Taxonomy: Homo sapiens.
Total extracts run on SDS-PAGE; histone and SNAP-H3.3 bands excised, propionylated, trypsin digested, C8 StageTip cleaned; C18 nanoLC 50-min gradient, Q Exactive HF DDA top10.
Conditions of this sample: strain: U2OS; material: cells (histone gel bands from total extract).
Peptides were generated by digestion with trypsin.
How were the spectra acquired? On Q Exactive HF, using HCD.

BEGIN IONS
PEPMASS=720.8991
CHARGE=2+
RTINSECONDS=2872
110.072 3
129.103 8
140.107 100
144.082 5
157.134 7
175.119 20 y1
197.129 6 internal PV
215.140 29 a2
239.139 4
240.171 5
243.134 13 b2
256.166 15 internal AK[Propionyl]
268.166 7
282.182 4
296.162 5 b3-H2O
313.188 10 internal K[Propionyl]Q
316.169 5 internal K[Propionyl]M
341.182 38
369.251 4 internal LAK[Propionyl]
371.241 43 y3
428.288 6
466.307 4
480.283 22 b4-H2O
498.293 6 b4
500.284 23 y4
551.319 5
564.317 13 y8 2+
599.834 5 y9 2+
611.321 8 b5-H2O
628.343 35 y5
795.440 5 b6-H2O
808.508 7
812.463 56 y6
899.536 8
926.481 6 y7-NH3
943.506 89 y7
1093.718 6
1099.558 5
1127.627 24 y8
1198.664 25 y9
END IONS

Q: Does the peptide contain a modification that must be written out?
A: Yes, report propionylation on K4 and propionylation on K6.

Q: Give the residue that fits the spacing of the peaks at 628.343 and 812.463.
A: The gap is 184.120, which matches lysine (K) with propionylation, residue mass 184.121.

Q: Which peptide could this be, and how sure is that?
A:
#1 ELAK[Propionyl]MK[Propionyl]QEPVR - probable, 90%